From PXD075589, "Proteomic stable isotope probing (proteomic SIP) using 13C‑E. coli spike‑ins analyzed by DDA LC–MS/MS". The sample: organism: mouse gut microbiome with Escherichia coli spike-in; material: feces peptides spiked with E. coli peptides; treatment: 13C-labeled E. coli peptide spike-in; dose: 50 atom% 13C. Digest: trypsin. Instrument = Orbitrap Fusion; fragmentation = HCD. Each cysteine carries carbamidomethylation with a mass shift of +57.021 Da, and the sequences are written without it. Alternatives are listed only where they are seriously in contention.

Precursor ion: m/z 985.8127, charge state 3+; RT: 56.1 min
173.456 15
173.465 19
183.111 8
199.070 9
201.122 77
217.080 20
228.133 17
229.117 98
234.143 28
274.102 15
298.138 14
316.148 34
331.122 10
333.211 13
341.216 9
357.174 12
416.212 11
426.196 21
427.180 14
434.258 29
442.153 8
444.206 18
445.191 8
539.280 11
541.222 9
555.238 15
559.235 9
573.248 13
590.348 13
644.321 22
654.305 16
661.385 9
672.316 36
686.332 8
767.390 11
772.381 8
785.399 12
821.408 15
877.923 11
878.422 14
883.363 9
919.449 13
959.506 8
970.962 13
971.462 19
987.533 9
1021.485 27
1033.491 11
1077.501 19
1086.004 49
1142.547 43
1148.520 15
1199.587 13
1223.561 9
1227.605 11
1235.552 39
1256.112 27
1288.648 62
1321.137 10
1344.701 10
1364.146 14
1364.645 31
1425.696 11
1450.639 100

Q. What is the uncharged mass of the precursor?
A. A neutral mass of 2954.416 Da follows from (m/z − 1.00728) × 3.

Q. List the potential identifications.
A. VESEGGLIETWNSQHPELQCAGVTVSK
Confidence in the match: 0.99

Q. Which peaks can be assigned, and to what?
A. 199.070 int ES-H2O; 201.122 a2; 217.080 int ES; 228.133 int GGL; 229.117 b2; 234.143 y2; 274.102 int SEG; 298.138 b3-H2O; 316.148 b3; 331.122 int SEGG; 333.211 y3; 341.216 int GGLI; 357.174 int EGGL; 427.180 b4-H2O; 434.258 y4; 445.191 b4; 541.222 b6-H2O; 559.235 b6; 590.348 y6; 644.321 a7; 654.305 b7-H2O; 661.385 y7; 672.316 b7; 767.390 b8-H2O; 785.399 b8; 821.408 y8; 877.923 y16^2; 878.422 y16^2 isotope; 970.962 y17^2; 971.462 y17^2 isotope; 1021.485 y18^2; 1077.501 y19-NH3^2; 1086.004 y19^2; 1142.547 y20^2; 1227.605 y22^2; 1256.112 y23^2; 1288.648 y12; 1364.146 y25^2; 1364.645 y25^2 isotope; 1425.696 y13

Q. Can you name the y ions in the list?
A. y2, y3, y4, y6, y7, y8, y12, y13, y16, y17, y18, y19, y20, y22, y23 and y25.

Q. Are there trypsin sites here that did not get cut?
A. None.

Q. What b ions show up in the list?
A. b2, b3, b4, b6, b7 and b8.